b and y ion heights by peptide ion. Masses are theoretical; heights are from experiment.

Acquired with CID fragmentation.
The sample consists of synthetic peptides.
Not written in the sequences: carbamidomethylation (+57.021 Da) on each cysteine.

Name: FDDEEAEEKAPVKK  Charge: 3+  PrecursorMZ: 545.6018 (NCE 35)
236.168 1 (y4^2+)
263.103 17 (b2)
378.130 4 (b3)
400.255 3 (y7^2+)
464.777 1 (y8^2+)
471.329 7 (y4)
500.295 9 (y9^2+)
507.172 2 (b4)
564.817 9 (y10^2+)
629.338 13 (y11^2+)
636.215 1 (b5)
670.461 1 (y6)
680.799 1 (b12^2+)
686.851 100 (y12^2+)
744.846 66 (b13^2+)
799.504 1 (y7)
836.294 2 (b7)
1360.590 2 (b12)

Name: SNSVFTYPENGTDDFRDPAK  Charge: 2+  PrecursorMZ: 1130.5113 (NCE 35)
315.203 2 (y3)
430.230 2 (y4)
535.251 2 (b5)
586.331 2 (y5)
618.286 4 (y11^2+)
636.299 2 (b6)
731.334 9 (y13^2+)
733.399 36 (y6)
799.362 4 (b7)
812.866 6 (y14^2+)
848.426 26 (y7)
863.389 9 (y15^2+)
936.924 21 (y16^2+)
963.453 3 (y8)
986.458 6 (y17^2+)
1021.940 2 (b18^2+)
1025.457 2 (b9)
1029.974 10 (y18^2+)
1057.458 3 (b19^2+)
1064.501 3 (y9)
1086.995 2 (y19^2+)
1121.522 14 (y10)
1235.565 12 (y11)
1364.608 2 (y12)
1412.596 4 (b13)
1461.661 100 (y13)
1527.623 5 (b14)
1624.724 17 (y14)
1725.771 11 (y15)
1830.793 2 (b16)
1872.840 6 (y16)
1945.820 38 (b17)

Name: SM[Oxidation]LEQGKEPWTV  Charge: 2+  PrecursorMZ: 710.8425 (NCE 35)
219.134 12 (y2)
235.075 13 (b2)
348.159 16 (b3)
395.692 2 (b7^2+)
405.213 6 (y3)
460.213 2 (b8^2+)
477.201 31 (b4)
502.266 66 (y4)
508.740 6 (b9^2+)
537.267 22 (y9^2+)
593.809 13 (y10^2+)
601.779 31 (b10^2+)
605.260 27 (b5)
631.309 19 (y5)
652.303 100 (b11^2+)
662.281 9 (b6)
667.326 3 (y11^2+)
759.404 10 (y6)
790.376 19 (b7)
816.425 47 (y7)
919.419 99 (b8)
944.484 28 (y8)
1016.472 5 (b9)
1073.526 16 (y9)
1186.610 15 (y10)
1202.551 39 (b10)